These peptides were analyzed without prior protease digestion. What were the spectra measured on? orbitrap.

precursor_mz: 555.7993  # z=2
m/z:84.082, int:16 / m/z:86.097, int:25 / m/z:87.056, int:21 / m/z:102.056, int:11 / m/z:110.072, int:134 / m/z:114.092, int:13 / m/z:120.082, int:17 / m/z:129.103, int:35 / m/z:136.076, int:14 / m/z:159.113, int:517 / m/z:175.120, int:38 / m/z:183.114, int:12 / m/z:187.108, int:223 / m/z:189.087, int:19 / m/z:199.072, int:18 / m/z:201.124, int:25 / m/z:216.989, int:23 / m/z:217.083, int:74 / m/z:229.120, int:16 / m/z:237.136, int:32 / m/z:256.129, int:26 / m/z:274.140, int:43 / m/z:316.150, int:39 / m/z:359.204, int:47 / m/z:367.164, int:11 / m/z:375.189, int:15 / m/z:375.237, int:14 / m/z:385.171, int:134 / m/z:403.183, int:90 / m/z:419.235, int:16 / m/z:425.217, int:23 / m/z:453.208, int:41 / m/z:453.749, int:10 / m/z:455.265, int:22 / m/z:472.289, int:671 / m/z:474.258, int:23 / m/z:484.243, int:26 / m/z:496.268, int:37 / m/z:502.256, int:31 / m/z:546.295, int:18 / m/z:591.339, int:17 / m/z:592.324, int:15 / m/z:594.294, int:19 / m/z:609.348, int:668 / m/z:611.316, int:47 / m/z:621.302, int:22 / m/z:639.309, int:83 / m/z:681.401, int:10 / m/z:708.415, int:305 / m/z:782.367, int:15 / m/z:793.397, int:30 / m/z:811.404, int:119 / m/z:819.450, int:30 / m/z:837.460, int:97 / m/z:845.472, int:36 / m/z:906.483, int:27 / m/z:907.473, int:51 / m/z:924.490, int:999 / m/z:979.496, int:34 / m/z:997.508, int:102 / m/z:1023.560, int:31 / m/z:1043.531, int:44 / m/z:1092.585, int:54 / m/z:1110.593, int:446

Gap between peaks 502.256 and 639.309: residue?
Gap: 137.053 | Match: histidine (H) | Residue mass: 137.059

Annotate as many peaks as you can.
y3	375.237
y4	472.289
y5	609.348
y6	708.415
y7	837.460
y7^2	419.235
y8	924.490
y9	1023.560
b2	187.108
b3	274.140
b4	403.183
b5	502.256
b6	639.309
b9	979.496
y1-18	114.092
y4-17	455.265
y5-18	591.339
y5-17	592.324
y7-18	819.450
y8-18	906.483
y8-17	907.473
y8-18^2	453.749
b3-18	256.129
b4-18	385.171
b5-18	484.243
b6-18	621.302
a2	159.113
a4	375.189
a5	474.258
a6	611.316
parent	1110.593
internal SE-28	189.087
internal SE-18	199.072
internal EV-28	201.124
internal SE	217.083
internal EV	229.120
internal VH	237.136
internal VSE	316.150
internal SEVH	453.208
Imm-L/I	86.097
Imm-E	102.056
Imm-H	110.072

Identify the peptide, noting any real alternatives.
SVSEVHPSRL [very high, 99%]